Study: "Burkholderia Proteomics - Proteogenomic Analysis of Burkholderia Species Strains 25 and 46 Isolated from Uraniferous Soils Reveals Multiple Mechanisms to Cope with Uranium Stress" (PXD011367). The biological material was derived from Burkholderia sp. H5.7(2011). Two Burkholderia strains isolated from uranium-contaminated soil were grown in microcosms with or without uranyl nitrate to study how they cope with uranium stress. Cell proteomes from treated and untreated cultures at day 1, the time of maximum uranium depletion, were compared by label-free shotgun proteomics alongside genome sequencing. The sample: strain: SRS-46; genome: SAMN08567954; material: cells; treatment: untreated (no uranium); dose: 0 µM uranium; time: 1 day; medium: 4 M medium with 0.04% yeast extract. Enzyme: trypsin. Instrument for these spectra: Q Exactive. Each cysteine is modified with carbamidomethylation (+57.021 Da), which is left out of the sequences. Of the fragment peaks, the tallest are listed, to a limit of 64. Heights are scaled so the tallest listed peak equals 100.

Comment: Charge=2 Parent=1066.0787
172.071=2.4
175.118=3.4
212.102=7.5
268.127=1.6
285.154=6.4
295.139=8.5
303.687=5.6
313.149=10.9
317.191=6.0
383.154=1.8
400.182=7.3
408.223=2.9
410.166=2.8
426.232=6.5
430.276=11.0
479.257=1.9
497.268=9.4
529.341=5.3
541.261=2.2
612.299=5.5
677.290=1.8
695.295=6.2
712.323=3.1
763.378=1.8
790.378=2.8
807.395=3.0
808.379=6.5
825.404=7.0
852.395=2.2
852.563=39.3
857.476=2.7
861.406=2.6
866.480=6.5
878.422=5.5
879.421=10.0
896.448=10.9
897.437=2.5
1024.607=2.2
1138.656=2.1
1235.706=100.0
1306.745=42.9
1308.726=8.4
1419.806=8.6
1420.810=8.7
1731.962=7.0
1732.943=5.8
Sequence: NGLDPNTLAPNGDPLIVIAAR
Confidence: leaning, 70%
Close rivals: NGLDPNTLAPNGDPLLVIAAR (doubtful, 30%)
Mass alone cannot separate the I and L versions.
Fragment matches, taking the likeliest candidate: 172.071 is b2; 175.118 is y1; 212.102 is int. PN; 268.127 is b3-NH3; 285.154 is b3; 295.139 is int. PNT-H2O; 313.149 is int. PNT; 317.191 is y3; 383.154 is b4-NH3; 400.182 is b4; 426.232 is int. PNTL; 430.276 is y4; 497.268 is int. PNTLA; 529.341 is y5; 695.295 is b7-NH3; 712.323 is b7; 807.395 is b8-H2O; 808.379 is b8-NH3; 825.404 is b8; 852.563 is y8; 857.476 is y17-H2O++; 866.480 is y17++; 878.422 is b9-H2O; 879.421 is b9-NH3; 896.448 is b9; 1024.607 is y10; 1138.656 is y11; 1235.706 is y12; 1306.745 is y13; 1419.806 is y14; 1420.810 is y14 isotope; 1731.962 is y17